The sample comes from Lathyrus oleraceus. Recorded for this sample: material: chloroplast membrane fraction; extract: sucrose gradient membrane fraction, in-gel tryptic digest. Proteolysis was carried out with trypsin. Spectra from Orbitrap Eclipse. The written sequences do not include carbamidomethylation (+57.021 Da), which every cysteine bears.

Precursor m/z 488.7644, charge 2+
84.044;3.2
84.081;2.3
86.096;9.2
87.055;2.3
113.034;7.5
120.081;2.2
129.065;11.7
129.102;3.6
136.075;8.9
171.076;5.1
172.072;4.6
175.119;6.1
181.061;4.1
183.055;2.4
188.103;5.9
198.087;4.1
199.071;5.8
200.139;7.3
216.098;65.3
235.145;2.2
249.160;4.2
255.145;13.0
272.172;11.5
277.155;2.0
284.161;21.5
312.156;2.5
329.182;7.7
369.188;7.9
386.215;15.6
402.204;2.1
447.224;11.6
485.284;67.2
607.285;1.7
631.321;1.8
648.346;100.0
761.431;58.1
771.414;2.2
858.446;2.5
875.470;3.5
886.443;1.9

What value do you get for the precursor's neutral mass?
975.514 Da, which is the difference m/z − 1.00728 multiplied by 2.

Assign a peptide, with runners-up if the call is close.
TNIYVNPR
Posterior probability: 99%

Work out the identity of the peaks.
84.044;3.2 none
84.081;2.3 none
86.096;9.2 immonium L/I
87.055;2.3 immonium N
113.034;7.5 none
120.081;2.2 none
129.065;11.7 none
129.102;3.6 none
136.075;8.9 immonium Y
171.076;5.1 none
172.072;4.6 none
175.119;6.1 y1
181.061;4.1 none
183.055;2.4 none
188.103;5.9 a2
198.087;4.1 b2-H2O
199.071;5.8 b2-NH3
200.139;7.3 none
216.098;65.3 b2
235.145;2.2 none
249.160;4.2 int IY-CO
255.145;13.0 y2-NH3
272.172;11.5 y2
277.155;2.0 int IY
284.161;21.5 none
312.156;2.5 b3-NH3
329.182;7.7 b3
369.188;7.9 y3-NH3
386.215;15.6 y3
402.204;2.1 none
447.224;11.6 none
485.284;67.2 y4
607.285;1.7 none
631.321;1.8 y5-NH3
648.346;100.0 y5
761.431;58.1 y6
771.414;2.2 none
858.446;2.5 y7-NH3
875.470;3.5 y7
886.443;1.9 none

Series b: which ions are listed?
b2 and b3.

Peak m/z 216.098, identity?
The ion observed at m/z 216.098 is b2. It represents the first 2 residues (TN), charge 1+.

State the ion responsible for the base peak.
For m/z 648.346, the assignment is y5: the last 5 residues (YVNPR), charge 1+.